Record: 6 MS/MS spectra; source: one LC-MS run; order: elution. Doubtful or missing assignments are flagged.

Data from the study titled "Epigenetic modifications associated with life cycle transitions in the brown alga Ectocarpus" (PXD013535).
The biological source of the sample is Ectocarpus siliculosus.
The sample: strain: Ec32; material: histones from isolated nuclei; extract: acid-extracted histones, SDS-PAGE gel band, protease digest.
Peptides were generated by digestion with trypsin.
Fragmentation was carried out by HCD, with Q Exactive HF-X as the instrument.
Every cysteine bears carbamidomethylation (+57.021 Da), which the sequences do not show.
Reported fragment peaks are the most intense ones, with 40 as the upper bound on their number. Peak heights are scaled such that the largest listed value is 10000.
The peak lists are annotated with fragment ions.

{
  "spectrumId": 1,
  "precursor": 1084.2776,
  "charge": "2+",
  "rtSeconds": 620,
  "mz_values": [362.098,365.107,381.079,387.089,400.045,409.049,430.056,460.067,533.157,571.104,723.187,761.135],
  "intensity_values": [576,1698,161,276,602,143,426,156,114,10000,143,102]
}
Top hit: no reliable match

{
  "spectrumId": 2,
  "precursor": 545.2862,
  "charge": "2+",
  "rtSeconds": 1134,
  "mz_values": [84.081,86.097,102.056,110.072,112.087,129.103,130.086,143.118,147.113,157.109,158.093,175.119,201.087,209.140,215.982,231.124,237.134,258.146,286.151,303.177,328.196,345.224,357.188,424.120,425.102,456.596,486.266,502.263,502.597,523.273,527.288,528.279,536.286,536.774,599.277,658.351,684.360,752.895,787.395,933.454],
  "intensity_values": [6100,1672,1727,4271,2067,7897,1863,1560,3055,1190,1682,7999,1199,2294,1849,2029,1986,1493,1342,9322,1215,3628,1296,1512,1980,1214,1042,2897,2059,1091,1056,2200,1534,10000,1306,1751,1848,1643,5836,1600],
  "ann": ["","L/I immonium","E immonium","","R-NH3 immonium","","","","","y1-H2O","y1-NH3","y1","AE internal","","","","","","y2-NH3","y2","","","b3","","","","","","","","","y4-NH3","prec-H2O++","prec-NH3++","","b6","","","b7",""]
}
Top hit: RAESTLEQR
Posterior probability: 0.90
From protein: Uncharacterized protein (Esi_0000_0239, D8LB46)

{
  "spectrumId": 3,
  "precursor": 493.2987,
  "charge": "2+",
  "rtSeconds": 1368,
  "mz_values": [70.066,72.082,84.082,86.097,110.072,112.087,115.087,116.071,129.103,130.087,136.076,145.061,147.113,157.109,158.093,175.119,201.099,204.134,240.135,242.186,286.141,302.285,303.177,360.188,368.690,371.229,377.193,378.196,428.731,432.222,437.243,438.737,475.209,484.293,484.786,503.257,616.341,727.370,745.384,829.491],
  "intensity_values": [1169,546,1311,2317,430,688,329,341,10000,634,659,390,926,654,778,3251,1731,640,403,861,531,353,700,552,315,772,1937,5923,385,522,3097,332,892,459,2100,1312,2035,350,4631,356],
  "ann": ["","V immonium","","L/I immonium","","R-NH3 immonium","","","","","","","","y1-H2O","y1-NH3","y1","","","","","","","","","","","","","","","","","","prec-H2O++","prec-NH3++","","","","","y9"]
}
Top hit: RVLVTGAGGR
Posterior probability: 0.60
Probable second peptide in the scan: IKELAEGAR [z=2] - 242.186 [b2] | 303.177 [y3] | 371.229 [b3] | 432.222 [y4] | 503.257 [y5] | 616.341 [y6] | 745.384 [y7]

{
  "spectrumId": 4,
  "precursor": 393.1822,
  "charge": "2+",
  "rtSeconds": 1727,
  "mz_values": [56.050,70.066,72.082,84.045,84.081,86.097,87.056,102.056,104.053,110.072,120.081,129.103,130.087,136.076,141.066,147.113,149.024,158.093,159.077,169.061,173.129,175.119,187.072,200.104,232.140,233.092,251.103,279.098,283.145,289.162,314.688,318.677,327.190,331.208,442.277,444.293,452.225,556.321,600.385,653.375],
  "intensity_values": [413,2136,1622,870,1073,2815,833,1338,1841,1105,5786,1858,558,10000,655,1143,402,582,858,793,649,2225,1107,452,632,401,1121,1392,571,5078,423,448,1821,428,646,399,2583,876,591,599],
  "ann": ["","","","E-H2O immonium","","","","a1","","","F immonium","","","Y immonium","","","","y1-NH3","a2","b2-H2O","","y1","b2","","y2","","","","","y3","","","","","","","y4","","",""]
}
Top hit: EGFYGGR
Posterior probability: 0.90
From protein: Gamma-glutamyl transpeptidase (GGT, D8LF05)

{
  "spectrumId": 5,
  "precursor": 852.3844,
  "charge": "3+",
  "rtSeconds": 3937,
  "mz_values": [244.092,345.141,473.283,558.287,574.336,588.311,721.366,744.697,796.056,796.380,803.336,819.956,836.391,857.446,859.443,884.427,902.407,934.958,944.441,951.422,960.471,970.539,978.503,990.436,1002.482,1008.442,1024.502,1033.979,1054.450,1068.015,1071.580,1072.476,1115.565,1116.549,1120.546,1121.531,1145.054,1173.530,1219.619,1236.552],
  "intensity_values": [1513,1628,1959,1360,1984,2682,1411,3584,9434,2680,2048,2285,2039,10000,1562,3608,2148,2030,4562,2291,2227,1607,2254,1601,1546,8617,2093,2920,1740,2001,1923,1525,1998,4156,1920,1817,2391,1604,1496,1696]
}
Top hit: no confident match

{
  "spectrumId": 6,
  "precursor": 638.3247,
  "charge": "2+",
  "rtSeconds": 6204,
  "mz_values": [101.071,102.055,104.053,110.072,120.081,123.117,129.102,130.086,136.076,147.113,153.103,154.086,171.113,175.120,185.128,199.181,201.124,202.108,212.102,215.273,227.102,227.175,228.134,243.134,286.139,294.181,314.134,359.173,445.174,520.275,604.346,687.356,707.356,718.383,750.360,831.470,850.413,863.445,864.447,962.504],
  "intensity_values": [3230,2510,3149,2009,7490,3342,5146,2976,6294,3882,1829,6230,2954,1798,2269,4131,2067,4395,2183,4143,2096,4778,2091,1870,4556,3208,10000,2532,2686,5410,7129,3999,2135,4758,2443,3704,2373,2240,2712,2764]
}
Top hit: no peptide assigned